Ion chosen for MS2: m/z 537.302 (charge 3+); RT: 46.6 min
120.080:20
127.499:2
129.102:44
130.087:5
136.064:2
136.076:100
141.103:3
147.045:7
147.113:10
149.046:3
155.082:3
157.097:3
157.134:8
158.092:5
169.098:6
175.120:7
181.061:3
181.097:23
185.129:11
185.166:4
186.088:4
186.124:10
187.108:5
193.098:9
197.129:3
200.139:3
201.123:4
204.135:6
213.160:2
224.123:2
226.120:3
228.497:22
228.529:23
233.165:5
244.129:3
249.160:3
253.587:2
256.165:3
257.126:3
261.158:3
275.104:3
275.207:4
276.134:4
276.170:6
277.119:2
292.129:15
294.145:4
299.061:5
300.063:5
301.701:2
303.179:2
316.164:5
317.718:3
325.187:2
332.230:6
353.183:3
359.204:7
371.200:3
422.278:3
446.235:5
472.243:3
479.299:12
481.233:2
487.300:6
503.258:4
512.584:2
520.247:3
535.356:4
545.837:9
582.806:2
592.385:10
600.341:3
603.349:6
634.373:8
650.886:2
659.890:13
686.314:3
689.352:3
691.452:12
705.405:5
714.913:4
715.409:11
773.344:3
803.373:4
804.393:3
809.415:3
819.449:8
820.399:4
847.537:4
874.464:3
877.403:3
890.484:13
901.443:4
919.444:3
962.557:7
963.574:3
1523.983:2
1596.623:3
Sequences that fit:
* YQLDKDGVVLFK(+57.02)K (prob. 70%)
Precursor neutral mass: 1608.884 Da
Peak labels:
120.080: Imm-F
129.102: y1-H2O+
130.087: y1-NH3+
136.076: Imm-Y
147.113: y1+
256.165: int GVV
275.104: b2-NH3+
292.129: b2+
316.164: b5-NH3++
332.230: y2+
472.243: int LDKD
479.299: y3+
520.247: b4+
545.837: y9++
592.385: y4+
603.349: y10++
650.886: y11-H2O++
659.890: y11++
691.452: y5+
714.913: y12-H2O++
715.409: y12-NH3++
847.537: y7+
901.443: b8-H2O+
919.444: b8+
962.557: y8+

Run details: Material from Homo sapiens was analysed. The study asks which proteome changes make Peroxiredoxin 6 (PRDX6) knockdown A549 lung cancer cells more sensitive to ionizing-radiation-induced cell death. Cells were given PRDX6 knockdown, 4 Gy ionizing radiation, or both, and profiled by global proteomics. Recorded for this sample: strain: A549; material: cells. Cleaved with trypsin. Spectra from Orbitrap Exploris 480, fragmentation method HCD.